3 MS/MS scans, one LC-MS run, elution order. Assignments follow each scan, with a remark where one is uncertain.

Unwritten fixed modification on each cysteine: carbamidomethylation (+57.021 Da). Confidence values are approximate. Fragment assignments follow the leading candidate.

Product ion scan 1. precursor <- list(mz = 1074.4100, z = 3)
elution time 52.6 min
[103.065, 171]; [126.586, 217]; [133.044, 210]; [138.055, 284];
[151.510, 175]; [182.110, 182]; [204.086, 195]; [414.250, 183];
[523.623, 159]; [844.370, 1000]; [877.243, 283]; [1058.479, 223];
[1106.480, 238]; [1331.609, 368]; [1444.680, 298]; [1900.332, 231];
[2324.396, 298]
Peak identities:
y7 844.370
y11 1331.609
y12 1444.680
y19²⁺ 1106.480
y9 1058.479
a1 133.044
Peptide matches:
#1 CDGDDDCGDGSDEELHLCLDVPCNSPNR (prob. 0.60)

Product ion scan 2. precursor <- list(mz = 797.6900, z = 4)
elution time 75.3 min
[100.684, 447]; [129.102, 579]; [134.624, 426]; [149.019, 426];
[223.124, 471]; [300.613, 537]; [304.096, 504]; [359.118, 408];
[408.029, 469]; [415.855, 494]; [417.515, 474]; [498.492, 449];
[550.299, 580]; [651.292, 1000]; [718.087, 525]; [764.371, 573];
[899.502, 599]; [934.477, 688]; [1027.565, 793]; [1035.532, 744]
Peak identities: nothing assigned
Peptide matches: unidentified

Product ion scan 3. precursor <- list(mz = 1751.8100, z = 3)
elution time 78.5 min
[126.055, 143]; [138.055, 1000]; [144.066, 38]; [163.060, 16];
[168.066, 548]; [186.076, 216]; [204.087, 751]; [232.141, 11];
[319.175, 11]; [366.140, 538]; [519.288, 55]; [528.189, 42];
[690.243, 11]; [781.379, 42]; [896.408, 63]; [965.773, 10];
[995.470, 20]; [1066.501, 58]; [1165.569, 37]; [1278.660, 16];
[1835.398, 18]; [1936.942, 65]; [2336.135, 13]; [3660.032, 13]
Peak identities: nothing assigned
Peptide matches: no peptide assigned

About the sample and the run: This sample is of Homo sapiens origin. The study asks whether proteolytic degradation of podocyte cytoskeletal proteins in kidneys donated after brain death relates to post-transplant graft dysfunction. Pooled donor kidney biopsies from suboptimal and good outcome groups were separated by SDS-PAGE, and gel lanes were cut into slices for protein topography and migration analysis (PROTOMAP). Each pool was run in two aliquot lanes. Conditions of this sample: run type: fraction series; material: kidney cortex biopsy, pooled; fraction: gel slice 01. Digestion of the proteins employed trypsin. MS/MS acquired on Q Exactive HF.